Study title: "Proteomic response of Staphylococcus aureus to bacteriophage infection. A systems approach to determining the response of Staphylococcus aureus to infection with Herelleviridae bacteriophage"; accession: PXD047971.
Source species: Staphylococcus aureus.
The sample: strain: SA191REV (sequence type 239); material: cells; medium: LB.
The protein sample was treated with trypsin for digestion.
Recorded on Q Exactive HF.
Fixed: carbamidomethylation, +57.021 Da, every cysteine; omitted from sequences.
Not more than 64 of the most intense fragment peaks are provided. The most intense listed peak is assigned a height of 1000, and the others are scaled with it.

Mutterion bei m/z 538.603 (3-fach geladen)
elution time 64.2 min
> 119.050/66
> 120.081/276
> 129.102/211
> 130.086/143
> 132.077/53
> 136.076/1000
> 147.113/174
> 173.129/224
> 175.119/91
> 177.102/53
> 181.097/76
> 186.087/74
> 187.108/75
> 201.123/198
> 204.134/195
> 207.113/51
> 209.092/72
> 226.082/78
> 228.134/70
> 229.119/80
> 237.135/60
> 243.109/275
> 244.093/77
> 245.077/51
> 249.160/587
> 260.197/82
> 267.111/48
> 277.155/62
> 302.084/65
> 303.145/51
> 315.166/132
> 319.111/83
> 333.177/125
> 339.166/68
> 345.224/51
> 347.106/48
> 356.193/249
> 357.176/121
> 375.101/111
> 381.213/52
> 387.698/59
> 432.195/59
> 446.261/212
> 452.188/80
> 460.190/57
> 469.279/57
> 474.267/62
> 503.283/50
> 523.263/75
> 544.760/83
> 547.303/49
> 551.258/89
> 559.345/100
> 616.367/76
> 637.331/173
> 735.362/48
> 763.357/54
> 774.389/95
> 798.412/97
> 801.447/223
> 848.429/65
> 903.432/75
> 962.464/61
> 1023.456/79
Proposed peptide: EPSIVGQEHYEVAR - probable
Matched intensity: 24% | Backbone bonds with an ion: 7 of 13 | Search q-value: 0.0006 | Protein: ATP synthase subunit beta (atpD, P63679) | Location: 352-365 | Precursor neutral mass: 1612.787 Da | Order not fixed by the main ion series: E1-V5, G6-Q7, V12-A13
Peaks accounted for: {"Imm-Y": 136.08, "y1": 175.12, "b2-H2O": 209.09, "y3": 345.22, "y6(2+)": 387.70, "GQEH internal": 452.19, "y4": 474.27, "y9(2+)": 544.76, "y5": 637.33, "y6": 774.39, "y7": 903.43}